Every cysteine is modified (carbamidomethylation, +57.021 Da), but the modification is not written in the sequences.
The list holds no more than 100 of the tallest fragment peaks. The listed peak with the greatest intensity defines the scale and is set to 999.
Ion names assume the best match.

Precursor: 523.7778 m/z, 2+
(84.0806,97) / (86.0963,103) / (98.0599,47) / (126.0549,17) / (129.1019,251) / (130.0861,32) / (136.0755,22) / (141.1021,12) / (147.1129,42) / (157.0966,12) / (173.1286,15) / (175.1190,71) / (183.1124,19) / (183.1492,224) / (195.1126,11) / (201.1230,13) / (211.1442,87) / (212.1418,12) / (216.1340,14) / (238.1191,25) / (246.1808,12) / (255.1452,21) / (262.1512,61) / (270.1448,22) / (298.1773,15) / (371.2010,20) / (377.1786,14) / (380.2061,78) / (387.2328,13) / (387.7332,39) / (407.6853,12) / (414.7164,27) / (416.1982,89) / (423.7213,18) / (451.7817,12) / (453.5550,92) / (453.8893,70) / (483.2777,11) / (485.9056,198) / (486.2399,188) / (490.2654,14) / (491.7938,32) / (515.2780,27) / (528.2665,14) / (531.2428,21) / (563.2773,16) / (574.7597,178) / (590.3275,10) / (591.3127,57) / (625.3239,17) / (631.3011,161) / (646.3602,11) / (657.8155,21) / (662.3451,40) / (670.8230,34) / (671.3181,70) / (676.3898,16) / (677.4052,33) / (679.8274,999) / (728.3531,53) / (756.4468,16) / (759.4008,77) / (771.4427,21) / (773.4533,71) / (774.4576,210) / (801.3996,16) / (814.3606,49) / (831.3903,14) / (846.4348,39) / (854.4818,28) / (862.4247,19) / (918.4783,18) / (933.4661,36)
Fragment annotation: 175.12 y_1 +R, 563.28 y_5, 862.42 y_8 +DAI, 933.47 y_9 +A, 86.10 imm. L/I
Sequences that fit:
1. LADAISTAER: fairly confident
Elemental formula: C43H75N13O17; Theoretical neutral mass: 1045.5404 Da; Precursor mass error: +0.6 ppm; Cleavages seen: 4 of 9; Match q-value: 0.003; Taxon: Pisum sativum; Neutral mass: 1045.541 Da

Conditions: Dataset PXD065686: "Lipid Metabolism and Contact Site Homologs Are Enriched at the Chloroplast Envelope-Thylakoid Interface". organism=Lathyrus oleraceus. The study asks how lipids move from the chloroplast envelope to the thylakoid membrane, testing for direct membrane contacts. Pea chloroplast membranes were split into inner envelope and thylakoid fractions and then separated on continuous sucrose gradients. Serial gradient fractions were profiled by proteomics to find proteins enriched in an intermediate-density membrane population. Recorded for this sample: material: chloroplast membrane fraction; extract: sucrose gradient membrane fraction, in-gel tryptic digest. Proteins were digested with trypsin. The experiment used Orbitrap Eclipse as its mass spectrometer.